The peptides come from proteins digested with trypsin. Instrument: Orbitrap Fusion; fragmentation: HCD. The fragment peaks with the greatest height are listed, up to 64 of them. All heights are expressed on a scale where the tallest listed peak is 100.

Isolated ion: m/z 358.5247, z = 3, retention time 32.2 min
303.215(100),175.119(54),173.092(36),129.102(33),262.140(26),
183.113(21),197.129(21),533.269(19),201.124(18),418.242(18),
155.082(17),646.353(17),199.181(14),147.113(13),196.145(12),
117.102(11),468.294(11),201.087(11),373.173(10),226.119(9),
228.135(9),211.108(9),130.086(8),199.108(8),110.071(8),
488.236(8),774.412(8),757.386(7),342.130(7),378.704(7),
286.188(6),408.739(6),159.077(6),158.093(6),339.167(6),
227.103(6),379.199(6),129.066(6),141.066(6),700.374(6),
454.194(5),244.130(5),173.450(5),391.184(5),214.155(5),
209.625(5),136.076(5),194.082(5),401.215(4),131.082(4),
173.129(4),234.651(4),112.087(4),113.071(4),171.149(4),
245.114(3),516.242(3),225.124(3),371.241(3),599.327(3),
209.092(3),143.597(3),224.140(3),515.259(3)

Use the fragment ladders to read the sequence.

A precursor at m/z 358.5247 with charge 3+ means a neutral mass of 1072.552 Da.

y ions in order from the C-terminus, measured from water plus a proton (19.018):
y1 175.119: +156.101 = R
y2 303.215: +128.096 = K
y3 418.242: +115.027 = D
y4 533.269: +115.027 = D
y5 646.353: +113.084 = L/I
y6 774.412: +128.059 = Q
The gap from the last y ion to the whole peptide (MH+) is 299.15, which corresponds to tentatively L/I + W, order unknown

That gives [299.15]QLDDKR; these steps do not settle the rest. Any L could be I.

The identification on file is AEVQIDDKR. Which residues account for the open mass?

- AEV: calculated 299.148, observed 299.15
The peptide's calculated mass is 1072.551 Da.

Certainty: 99%
Fragment matches: 112.087 (Imm-R-NH3) | 143.597 (y2-NH3++) | 158.093 (y1-NH3) | 173.092 (a2) | 175.119 (y1) | 201.087 (b2) | 209.625 (y3++) | 228.135 (int(VQ)) | 244.130 (int(DK)) | 286.188 (y2-NH3) | 303.215 (y2) | 378.704 (y6-H2O++) | 379.199 (y6-NH3++) | 401.215 (y3-NH3) | 418.242 (y3) | 515.259 (y4-H2O) | 516.242 (y4-NH3) | 533.269 (y4) | 646.353 (y5) | 757.386 (y6-NH3) | 774.412 (y6)